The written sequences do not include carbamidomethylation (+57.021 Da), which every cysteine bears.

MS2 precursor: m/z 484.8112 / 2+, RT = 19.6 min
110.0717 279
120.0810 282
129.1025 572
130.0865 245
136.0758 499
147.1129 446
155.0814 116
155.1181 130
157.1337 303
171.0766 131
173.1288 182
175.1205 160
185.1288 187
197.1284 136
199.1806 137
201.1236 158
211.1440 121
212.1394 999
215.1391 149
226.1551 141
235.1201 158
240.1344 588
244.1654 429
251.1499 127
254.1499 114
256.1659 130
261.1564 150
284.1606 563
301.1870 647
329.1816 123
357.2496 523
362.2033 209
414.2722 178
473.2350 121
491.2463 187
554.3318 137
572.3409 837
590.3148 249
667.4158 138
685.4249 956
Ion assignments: 129.1025: y1-H2O+, 130.0865: y1-NH3+, 147.1129: y1+, 157.1337: a2+, 185.1288: b2+, 357.2496: y3+
Assignment: IANTIVPLK
Posterior probability: 35%
Observed mass: 967.608 Da

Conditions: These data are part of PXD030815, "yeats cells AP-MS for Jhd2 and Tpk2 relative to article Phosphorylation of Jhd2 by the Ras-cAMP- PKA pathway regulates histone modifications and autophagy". Species sampled: Saccharomyces cerevisiae. Sample conditions: material: affinity-purified protein complexes from cell lysate; medium: YPD rich medium; time: grown to OD600 1.0; extract: anti-FLAG or IgG bead affinity purification, on-bead trypsin digest. The sample was digested using trypsin. Recorded with HCD fragmentation (instrument: Q Exactive HF).